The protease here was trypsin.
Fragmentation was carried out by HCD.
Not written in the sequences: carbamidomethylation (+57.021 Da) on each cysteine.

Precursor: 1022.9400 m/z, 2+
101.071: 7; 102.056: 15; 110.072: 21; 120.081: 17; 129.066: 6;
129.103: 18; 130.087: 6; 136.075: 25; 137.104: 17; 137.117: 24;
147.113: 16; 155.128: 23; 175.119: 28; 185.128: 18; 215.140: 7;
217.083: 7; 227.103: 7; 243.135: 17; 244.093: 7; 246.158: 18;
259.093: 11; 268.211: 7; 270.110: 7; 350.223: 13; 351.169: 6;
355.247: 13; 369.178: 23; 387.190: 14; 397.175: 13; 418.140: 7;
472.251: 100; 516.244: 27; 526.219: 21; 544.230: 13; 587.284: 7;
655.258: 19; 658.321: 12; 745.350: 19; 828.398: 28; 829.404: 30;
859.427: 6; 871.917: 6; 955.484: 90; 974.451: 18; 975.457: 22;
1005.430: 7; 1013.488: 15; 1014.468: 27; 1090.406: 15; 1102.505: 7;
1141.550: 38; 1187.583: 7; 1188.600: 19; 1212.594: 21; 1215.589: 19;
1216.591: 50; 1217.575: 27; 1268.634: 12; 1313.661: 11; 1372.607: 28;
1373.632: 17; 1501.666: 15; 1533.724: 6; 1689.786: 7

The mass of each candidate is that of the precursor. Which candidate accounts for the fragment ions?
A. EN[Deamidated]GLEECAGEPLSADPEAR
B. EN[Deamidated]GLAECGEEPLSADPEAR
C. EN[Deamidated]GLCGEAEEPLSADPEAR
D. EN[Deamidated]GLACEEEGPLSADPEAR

A, that is, EN[Deamidated]GLEECAGEPLSADPEAR. b and y ions with a match: 13 for A, 8 for B, 8 for C and 9 for D.

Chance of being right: 99%
Peaks accounted for:
- 101.071: internal AG-CO
- 102.056: a(1)
- 129.066: internal AG
- 175.119: y(1)
- 215.140: internal LE-CO
- 217.083: a(2)
- 227.103: internal EP
- 243.135: internal LE
- 246.158: y(2)
- 259.093: internal EE
- 387.190: internal LSAD
- 397.175: b(4)-H2O
- 418.140: internal ECAG
- 472.251: y(4)
- 526.219: b(5)-H2O
- 544.230: b(5)
- 587.284: y(5)
- 655.258: b(6)-H2O
- 658.321: y(6)
- 745.350: y(7)
- 955.484: y(9)
- 1090.406: b(10)
- 1141.550: y(11)
- 1212.594: y(12)
- 1372.607: y(13)
- 1501.666: y(14)